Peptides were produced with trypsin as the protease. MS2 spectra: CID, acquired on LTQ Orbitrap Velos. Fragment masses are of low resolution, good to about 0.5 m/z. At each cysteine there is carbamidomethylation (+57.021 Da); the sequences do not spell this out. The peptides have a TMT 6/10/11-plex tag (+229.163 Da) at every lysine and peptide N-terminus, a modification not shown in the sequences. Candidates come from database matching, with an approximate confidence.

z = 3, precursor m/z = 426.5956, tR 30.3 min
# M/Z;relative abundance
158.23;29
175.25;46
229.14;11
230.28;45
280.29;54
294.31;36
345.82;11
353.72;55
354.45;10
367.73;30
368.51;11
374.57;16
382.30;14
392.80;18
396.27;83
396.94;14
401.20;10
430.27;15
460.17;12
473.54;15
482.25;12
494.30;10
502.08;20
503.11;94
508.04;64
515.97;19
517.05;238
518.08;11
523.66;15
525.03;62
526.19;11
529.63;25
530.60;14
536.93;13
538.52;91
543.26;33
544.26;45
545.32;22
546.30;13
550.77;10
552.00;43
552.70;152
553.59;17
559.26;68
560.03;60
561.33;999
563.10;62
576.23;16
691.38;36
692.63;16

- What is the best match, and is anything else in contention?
  1. KFGGPSAR: confident, 99%

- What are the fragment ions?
  175.25 is y1 | 544.26 is y6 | 691.38 is y7 | 294.31 is b1^2 | 367.73 is b2^2 | 396.27 is b3^2 | 517.05 is b6^2 | 552.70 is b7^2 | 545.32 is y6 M+1